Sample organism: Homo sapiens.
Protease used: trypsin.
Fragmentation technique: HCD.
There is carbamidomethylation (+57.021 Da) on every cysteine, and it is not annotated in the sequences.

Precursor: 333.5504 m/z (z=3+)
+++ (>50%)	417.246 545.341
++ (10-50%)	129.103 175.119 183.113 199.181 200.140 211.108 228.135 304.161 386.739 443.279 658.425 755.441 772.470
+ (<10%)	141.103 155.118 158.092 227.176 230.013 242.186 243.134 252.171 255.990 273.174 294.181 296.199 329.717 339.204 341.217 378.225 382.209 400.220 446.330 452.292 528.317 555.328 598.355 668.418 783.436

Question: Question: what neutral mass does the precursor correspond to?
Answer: 997.629 Da; that is (m/z − 1.00728) times 3.

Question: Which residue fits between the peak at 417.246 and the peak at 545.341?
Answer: The gap is 128.095, which matches lysine (K), residue mass 128.095.

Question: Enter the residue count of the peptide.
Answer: Residues: 8.

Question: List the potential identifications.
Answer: IINLKLER [99%]

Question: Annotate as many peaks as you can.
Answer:
y1 +R	175.119
y2 +E	304.161
y3 +L	417.246
y4 +K	545.341
y4^2	273.174
y5 +L	658.425
y5^2	329.717
y6 +N	772.470
y6^2	386.739
y7^2 +I	443.279
b2 +II	227.176
b3 +N	341.217
y1-NH3	158.092
y3-NH3	400.220
y4-NH3	528.317
y6-NH3	755.441
y6-NH3^2	378.225
a2	199.181
int(IN-CO)	200.140
int(IN)	228.135
int(LK)	242.186
int(LE)	243.134

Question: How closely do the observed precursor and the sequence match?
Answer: Error +1.0 ppm vs. calculated m/z 333.5501.